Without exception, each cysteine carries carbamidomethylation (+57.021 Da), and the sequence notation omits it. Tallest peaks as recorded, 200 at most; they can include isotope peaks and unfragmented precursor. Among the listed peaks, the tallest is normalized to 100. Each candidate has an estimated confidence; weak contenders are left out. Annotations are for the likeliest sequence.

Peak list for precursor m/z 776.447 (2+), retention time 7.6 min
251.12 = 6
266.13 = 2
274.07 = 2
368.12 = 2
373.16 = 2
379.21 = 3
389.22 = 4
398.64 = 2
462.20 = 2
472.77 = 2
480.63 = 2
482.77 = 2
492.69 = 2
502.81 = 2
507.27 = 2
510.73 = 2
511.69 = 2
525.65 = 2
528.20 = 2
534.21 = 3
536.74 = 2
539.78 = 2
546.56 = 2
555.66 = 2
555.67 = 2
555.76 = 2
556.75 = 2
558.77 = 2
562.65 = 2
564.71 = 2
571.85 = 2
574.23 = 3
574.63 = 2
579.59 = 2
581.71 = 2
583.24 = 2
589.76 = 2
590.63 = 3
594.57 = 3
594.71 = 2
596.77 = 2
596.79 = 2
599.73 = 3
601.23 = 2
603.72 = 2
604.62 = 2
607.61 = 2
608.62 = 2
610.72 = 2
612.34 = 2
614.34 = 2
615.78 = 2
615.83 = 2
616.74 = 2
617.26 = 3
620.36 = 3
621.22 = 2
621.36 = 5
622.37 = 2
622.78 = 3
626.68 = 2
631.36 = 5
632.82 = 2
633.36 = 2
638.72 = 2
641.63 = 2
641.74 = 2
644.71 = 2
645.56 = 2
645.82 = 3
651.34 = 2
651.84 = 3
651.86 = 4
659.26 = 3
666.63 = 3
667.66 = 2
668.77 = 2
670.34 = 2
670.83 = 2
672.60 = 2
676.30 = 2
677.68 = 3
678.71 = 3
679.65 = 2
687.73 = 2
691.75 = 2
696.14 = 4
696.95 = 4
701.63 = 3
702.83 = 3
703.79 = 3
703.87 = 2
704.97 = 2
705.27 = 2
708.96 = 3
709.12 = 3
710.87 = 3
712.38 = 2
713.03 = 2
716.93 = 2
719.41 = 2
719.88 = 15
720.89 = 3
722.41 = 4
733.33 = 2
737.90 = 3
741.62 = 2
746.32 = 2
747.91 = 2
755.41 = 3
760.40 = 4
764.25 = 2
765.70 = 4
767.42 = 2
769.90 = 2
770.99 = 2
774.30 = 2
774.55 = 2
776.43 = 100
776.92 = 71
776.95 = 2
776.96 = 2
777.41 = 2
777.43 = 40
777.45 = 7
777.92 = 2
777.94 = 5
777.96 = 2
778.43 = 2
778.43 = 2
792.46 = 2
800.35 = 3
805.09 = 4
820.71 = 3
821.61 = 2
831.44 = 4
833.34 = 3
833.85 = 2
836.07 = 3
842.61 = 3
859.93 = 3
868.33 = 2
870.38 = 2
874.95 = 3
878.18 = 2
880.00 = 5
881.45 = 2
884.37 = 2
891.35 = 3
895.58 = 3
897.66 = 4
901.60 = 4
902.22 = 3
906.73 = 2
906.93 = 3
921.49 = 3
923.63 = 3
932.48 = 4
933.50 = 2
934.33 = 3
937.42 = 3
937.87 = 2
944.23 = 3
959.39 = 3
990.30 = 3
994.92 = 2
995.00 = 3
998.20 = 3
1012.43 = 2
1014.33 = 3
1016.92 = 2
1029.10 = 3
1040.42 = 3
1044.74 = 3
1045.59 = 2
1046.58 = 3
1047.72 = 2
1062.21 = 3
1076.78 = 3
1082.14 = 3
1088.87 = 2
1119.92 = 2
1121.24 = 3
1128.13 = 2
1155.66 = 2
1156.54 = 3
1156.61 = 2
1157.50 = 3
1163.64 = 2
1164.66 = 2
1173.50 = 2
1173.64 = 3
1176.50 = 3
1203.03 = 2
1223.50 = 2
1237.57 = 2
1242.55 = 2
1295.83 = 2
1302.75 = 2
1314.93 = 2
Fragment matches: {"389.22": "y2 +K(gg)K", "631.36": "y4 +LE", "760.40": "y5 +E", "831.44": "y6 +A", "932.48": "y7 +T", "1045.59": "y8 +L", "1173.64": "y9 +Q", "719.88": "y11(2+) +HK", "251.12": "b2 +IH", "379.21": "b3 +K", "507.27": "b4 +Q", "620.36": "b5 +L", "792.46": "b7 +TA", "921.49": "b8 +E", "1163.64": "b10 +LE", "767.42": "precursor-H2O(2+)", "933.50": "y7 13C", "1164.66": "b10 13C"}
Proposed sequence: IHKQLTAELEK(gg)K [0.90]; or IHKQLTAELEKK(gg) [0.10]
Chemical formula: C68H118N20O21
Bonds covered: 9 of 11
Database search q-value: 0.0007
Protein match: 40S ribosomal protein S7 (A0A7L5NT10)

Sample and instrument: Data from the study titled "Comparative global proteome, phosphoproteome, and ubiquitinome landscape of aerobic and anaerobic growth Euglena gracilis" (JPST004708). The material is from Euglena gracilis. Sample details: strain: NIES-48; material: cells; treatment: aerobic; medium: nitrogen-free modified Cramer-Myers medium pH 3.5; extract: K-epsilon-GG ubiquitin remnant peptide enrichment; method: timsTOF HT, 60 min gradient, DDA. The peptides come from proteins digested with trypsin. Fragments were measured at unit resolution, so match them within 0.5 m/z.